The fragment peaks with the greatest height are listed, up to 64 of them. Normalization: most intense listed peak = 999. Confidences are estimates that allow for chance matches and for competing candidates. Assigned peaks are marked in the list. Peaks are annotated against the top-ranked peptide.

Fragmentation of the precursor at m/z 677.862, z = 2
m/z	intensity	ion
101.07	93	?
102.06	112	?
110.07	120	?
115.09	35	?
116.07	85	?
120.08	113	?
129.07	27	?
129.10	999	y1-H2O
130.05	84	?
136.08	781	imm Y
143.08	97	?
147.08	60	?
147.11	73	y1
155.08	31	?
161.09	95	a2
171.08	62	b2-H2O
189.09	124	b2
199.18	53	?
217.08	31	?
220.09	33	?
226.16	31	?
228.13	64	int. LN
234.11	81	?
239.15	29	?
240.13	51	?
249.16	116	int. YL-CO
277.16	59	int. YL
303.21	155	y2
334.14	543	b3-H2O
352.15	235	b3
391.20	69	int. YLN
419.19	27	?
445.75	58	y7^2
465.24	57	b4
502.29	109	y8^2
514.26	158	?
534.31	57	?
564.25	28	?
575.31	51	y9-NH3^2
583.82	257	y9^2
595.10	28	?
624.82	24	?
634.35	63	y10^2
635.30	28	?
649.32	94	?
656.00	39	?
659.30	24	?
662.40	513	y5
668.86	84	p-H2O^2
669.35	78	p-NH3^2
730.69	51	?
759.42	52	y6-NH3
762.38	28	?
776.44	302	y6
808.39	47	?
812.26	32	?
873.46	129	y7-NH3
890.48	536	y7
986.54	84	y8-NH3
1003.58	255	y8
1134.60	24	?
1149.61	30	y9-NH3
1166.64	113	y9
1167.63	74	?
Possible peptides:
1. STYLNNPYVRK - 99%
Bonds covered: 8 of 10 | Neutral mass: 1353.709 Da | Stretches of unproven order: P7-V9

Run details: Origin (species): Homo sapiens. Sample conditions: material: glioblastoma cell line cells. How were the ions fragmented? By HCD.